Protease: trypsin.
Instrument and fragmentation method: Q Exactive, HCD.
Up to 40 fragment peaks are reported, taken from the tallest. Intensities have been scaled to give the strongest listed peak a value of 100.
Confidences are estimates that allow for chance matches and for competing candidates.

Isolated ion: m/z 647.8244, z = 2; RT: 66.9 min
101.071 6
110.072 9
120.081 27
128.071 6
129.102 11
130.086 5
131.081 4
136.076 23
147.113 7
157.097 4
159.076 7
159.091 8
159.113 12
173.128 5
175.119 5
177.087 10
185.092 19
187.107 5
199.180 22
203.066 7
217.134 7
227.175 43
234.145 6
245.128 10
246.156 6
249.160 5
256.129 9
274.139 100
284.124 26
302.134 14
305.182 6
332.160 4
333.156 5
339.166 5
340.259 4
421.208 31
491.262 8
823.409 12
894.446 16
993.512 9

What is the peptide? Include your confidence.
{"DSVVAGFQWASK": "near certain, 99%"}

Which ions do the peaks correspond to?
y1 147.11; y2 234.15; y3 305.18; y4 491.26; y7 823.41; y8 894.45; y9 993.51; b2 203.07; b3 302.13; y1-H2O 129.10; y1-NH3 130.09; b3-H2O 284.12; a3 274.14; int(AS-CO) 131.08; int(AS) 159.08; int(SV-CO) 159.11; int(SV) 187.11; int(GFQ) 333.16; imm Q 101.07; imm F 120.08; imm W 159.09

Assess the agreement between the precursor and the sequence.
From the calculated m/z, 647.8250, an error of -0.9 ppm follows.

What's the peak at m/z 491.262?
m/z 491.262: y4, the last 4 residues (WASK), charge 1+.

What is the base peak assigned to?
At m/z 274.139: a3, corresponding to the first 3 residues (DSV), charge 1+, minus CO.